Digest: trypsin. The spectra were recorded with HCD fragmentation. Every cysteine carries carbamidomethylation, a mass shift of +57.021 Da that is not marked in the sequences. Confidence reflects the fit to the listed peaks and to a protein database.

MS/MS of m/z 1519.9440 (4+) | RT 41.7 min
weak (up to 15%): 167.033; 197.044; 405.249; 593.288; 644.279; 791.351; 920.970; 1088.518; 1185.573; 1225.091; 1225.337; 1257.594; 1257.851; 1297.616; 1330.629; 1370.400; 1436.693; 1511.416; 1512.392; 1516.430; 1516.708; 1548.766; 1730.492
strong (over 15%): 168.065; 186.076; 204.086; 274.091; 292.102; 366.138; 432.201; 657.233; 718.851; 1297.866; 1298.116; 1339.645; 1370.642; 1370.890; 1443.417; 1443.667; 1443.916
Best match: unassigned